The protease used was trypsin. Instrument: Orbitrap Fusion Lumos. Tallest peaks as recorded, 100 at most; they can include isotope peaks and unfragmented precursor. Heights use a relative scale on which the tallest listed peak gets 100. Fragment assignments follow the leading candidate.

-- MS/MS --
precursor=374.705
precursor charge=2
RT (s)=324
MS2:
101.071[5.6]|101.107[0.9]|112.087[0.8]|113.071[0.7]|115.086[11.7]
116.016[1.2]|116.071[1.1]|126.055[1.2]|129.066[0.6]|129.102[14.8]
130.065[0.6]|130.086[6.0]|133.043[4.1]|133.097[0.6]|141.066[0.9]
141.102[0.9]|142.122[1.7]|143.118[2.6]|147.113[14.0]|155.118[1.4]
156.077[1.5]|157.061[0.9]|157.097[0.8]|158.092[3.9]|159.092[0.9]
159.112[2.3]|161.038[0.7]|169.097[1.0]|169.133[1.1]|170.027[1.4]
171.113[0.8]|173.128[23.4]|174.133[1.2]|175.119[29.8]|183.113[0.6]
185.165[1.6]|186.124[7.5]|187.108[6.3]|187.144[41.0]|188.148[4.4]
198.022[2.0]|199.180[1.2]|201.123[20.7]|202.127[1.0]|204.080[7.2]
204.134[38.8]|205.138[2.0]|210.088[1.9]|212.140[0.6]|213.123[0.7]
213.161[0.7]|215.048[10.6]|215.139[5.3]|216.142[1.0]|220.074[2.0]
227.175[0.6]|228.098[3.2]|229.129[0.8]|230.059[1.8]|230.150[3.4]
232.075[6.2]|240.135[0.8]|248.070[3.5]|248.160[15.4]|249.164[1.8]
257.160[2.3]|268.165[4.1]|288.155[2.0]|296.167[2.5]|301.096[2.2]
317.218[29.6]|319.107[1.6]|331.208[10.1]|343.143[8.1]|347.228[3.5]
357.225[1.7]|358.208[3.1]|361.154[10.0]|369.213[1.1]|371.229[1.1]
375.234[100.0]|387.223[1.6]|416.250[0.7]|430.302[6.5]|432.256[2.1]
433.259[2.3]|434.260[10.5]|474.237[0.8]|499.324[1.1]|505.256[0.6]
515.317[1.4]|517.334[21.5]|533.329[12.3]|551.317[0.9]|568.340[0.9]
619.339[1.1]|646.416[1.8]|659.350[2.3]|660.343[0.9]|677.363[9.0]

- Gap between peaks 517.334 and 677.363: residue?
  Spacing 160.029 -> cysteine (C) with carbamidomethylation, residue mass 160.031.

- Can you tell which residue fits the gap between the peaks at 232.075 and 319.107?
  Measured gap 87.032 versus residue mass 87.032: a match to serine (S).

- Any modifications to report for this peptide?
  Yes, it has carbamidomethylation on C2.

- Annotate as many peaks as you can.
  147.113 (y1), 204.134 (y2), 317.218 (y3), 430.302 (y4), 517.334 (y5), 677.363 (y6), 232.075 (b2), 319.107 (b3), 129.102 (y1-H2O), 130.086 (y1-NH3), 186.124 (y2-H2O), 187.108 (y2-NH3), 499.324 (y5-H2O), 659.350 (y6-H2O), 660.343 (y6-NH3), 301.096 (b3-H2O), 204.080 (a2), 343.143 (C(+57.02)SL-H2O internal), 361.154 (C(+57.02)SL internal), 371.229 (SLLG internal), 474.237 (C(+57.02)SLL internal), 101.107 (imm. K), 133.043 (imm. C(cam)), 205.138 (y2 isotope)

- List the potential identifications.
  AC(+57.02)SLLGK, very high, 99%

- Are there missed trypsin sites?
  No missed cleavages.